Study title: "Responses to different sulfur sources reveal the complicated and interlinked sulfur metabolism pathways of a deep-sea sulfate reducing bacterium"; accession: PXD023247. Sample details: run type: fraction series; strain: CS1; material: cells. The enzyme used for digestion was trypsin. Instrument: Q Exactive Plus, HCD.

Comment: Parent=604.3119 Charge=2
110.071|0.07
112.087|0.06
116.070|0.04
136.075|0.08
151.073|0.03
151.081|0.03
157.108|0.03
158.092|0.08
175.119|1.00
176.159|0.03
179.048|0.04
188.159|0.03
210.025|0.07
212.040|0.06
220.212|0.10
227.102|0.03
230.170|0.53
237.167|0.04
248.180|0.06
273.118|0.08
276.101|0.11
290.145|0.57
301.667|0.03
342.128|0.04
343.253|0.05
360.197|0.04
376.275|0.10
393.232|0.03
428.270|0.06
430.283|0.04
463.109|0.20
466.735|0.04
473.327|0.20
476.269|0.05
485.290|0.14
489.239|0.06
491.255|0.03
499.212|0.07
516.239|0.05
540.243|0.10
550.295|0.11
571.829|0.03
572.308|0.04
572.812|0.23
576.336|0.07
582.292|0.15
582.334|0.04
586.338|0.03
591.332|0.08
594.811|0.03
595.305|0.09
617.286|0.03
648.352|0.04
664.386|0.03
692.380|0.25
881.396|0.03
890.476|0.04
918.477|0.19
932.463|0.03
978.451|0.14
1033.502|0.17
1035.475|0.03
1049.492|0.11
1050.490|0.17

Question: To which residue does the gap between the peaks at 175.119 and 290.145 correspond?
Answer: Gap: 115.026 | Match: aspartate (D) | Residue mass: 115.027

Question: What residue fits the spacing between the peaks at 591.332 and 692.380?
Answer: It works out to 101.048, which fits threonine (T) (residue mass 101.048).

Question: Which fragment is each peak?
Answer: y1 +R 175.119 | y2 +D 290.145 | y4 +PE 516.239 | y5 +T 617.286 | y7 +TY 881.396 | b2 +[+229.1629]-PT 428.270 | b3 +Y 591.332 | b4 +T 692.380 | b6 +PE 918.477 | b7 +D 1033.502 | y1-H2O 157.108 | y1-NH3 158.092 | y2-NH3 273.118 | y4-NH3 499.212 | a4 664.386 | a6 890.476 | precursor-H2O++ 595.305 | PE internal 227.102 | PED internal 342.128 | immonium R-NH3 112.087 | immonium Y 136.075 | whole tag 230.170

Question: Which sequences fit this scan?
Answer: [+229.1629]-PTYTPEDR [0.99]

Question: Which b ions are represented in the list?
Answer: b2, b3, b4, b6 and b7.

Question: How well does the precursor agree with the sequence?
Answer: Computed m/z 604.3115, giving +0.7 ppm error.